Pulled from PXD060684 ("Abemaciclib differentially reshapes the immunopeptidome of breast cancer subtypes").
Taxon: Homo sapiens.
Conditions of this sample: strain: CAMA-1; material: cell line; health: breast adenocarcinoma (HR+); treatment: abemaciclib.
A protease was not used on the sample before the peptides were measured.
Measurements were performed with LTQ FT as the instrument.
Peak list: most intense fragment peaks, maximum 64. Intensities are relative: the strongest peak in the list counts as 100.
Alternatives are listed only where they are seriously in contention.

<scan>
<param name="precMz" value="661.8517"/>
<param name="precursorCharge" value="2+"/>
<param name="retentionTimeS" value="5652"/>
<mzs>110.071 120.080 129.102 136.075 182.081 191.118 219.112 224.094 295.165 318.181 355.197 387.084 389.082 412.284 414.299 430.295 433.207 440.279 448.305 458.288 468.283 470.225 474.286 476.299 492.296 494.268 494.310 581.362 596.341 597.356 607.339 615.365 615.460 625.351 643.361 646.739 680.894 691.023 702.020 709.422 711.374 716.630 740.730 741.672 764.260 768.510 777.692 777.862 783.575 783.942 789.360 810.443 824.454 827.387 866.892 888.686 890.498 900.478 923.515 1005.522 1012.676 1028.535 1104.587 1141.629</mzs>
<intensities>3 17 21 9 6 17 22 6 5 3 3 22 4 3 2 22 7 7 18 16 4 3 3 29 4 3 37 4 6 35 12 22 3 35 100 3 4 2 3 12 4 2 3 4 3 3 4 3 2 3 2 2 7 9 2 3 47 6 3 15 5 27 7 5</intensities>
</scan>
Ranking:
#1 FAVDPEKIQLY - secure, 99%
Modifications: none | Monoisotopic mass: 1321.6918 Da | Intensity explained: 31% | Species: Homo sapiens | Precursor neutral mass: 1321.689 Da | Stretches of unproven order: F1-A2, P5-I8
Fragment assignments: 120.080 is imm(F), 136.075 is imm(Y), 182.081 is y(1), 191.118 is a(2), 219.112 is b(2), 295.165 is y(2), 318.181 is b(3), 355.197 is int PEK, 433.207 is b(4), 468.283 is int PEKI, 470.225 is int DPEK, 596.341 is int PEKIQ, 709.422 is int PEKIQL, 890.498 is y(7), 900.478 is b(8), 1005.522 is y(8), 1028.535 is b(9), 1104.587 is y(9), 1141.629 is b(10)